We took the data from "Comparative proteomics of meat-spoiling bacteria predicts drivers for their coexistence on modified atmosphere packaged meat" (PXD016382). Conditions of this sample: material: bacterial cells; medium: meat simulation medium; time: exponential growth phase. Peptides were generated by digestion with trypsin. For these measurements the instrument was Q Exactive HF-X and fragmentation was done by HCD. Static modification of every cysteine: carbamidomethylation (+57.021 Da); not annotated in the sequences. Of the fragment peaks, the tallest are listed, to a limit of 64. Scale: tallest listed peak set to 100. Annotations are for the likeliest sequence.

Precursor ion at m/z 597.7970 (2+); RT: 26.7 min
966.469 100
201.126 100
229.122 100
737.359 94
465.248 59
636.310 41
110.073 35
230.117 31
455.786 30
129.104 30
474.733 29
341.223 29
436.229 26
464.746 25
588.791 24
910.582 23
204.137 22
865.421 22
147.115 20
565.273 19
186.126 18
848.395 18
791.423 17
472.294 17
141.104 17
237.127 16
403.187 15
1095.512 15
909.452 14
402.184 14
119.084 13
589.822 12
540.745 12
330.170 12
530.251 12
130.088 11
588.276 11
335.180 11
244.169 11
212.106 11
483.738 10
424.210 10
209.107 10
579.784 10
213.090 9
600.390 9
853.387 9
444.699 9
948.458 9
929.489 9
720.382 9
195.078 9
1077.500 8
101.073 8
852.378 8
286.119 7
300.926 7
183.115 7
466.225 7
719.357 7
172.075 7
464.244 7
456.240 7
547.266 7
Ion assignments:
y1 +K 147.115
y2 +G 204.137
y3 +M 335.180
y4 +T 436.229
y5 +E 565.273
y6 +A 636.310
y7 +T 737.359
y8 +Q 865.421
y9 +T 966.469
y9²⁺ 483.738
y10 +E 1095.512
b2 +VE 229.122
b3 +T 330.170
y1-H2O 129.104
y1-NH3 130.088
y2-H2O 186.126
y5-H2O 547.266
y8-NH3 848.395
y8-H2O²⁺ 424.210
y9-H2O 948.458
y9-H2O²⁺ 474.733
y10-H2O 1077.500
a2 201.126
precursor-H2O²⁺ 588.791
int TQ-H2O 212.106
int TQ 230.117
int TAET 403.187
Q immonium 101.073
First choice: VETQTAETMGK, probability 0.99
Modified residues: none
Chemical formula: C48H83N13O20S
Calculated monoisotopic mass: 1193.5598 Da
Mass error: +16.4 ppm
Matched intensity: 62%
Protein: Nucleoid-associated protein BTBSAS_60042 (yaaK, A0A1D2KFA5)
Residues: 85-95
Organism: Brochothrix thermosphacta
Observed mass: 1193.579 Da